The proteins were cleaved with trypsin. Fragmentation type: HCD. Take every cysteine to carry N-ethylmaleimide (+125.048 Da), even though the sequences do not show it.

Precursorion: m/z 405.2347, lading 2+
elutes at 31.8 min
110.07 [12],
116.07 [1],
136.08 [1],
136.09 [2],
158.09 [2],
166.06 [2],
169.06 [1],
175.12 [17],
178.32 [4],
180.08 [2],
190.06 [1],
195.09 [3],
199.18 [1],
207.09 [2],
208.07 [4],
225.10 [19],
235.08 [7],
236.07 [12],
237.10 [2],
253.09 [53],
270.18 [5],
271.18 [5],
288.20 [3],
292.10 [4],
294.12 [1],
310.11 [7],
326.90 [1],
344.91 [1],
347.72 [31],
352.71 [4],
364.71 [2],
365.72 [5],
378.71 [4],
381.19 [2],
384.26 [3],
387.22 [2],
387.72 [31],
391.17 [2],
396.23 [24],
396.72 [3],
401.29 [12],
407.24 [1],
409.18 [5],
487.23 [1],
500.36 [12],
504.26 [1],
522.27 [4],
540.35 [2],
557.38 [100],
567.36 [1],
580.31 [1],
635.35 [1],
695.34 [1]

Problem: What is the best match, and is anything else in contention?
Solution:
#1 DHGVLIR (very strong)

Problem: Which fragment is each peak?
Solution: {"110.07": "immonium H", "158.09": "y1-NH3+", "175.12": "y1+", "195.09": "internal-HG", "225.10": "a2+", "235.08": "b2-H2O+", "253.09": "b2+", "270.18": "internal-GVL", "271.18": "y2-NH3+", "288.20": "y2+", "292.10": "b3-H2O+", "310.11": "b3+", "347.72": "y6++", "381.19": "a4+", "384.26": "y3-NH3+", "391.17": "b4-H2O+", "396.23": "precursor-H2O++", "396.72": "precursor-NH3++", "401.29": "y3+", "407.24": "internal-HGVL", "409.18": "b4+", "500.36": "y4+", "504.26": "b5-H2O+", "522.27": "b5+", "540.35": "y5-NH3+", "557.38": "y5+", "635.35": "b6+"}